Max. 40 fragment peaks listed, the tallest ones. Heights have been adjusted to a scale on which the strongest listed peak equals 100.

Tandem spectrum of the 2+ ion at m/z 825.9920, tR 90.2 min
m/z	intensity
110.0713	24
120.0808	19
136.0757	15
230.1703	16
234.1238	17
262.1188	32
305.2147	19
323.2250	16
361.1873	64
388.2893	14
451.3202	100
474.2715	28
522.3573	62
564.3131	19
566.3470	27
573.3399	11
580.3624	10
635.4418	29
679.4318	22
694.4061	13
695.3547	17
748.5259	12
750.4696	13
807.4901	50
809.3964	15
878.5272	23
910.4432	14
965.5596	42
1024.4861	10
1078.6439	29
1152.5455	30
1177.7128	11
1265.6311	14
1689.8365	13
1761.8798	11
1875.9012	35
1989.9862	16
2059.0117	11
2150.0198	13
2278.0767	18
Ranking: {"NFVLVLSAGALDK[TMTpro]": "very strong, 99%"}
Modified residues: a TMTpro tag on K13
Theoretical neutral mass: 1649.9677 Da
Error: +1.1 ppm
Explained intensity: 53%
Backbone bonds with an ion: 11 of 12
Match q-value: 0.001
Taxon: Rattus norvegicus
Order not fixed by the main ion series: N1-F2
Interpreted peaks:
110.0713	24	?
120.0808	19	immonium F
136.0757	15	?
230.1703	16	?
234.1238	17	a2
262.1188	32	b2
305.2147	19	intact tag
323.2250	16	?
361.1873	64	b3
388.2893	14	?
451.3202	100	y1
474.2715	28	b4
522.3573	62	?
564.3131	19	?
566.3470	27	y2
573.3399	11	b5
580.3624	10	?
635.4418	29	?
679.4318	22	y3
694.4061	13	?
695.3547	17	?
748.5259	12	?
750.4696	13	y4
807.4901	50	y5
809.3964	15	?
878.5272	23	y6
910.4432	14	?
965.5596	42	y7
1024.4861	10	?
1078.6439	29	y8
1152.5455	30	?
1177.7128	11	y9
1265.6311	14	?
1689.8365	13	?
1761.8798	11	?
1875.9012	35	?
1989.9862	16	?
2059.0117	11	?
2150.0198	13	?
2278.0767	18	?

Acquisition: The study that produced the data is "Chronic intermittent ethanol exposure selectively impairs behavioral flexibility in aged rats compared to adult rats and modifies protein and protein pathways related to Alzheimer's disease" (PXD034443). Sampled organism(s): Rattus norvegicus. Sample details: material: hippocampus; time: young adult (8 weeks old at start); tmt mix: ethanol gavage and water gavage rats; fraction: 12. The sample was digested using trypsin. Tandem mass spectra were obtained on Q Exactive HF.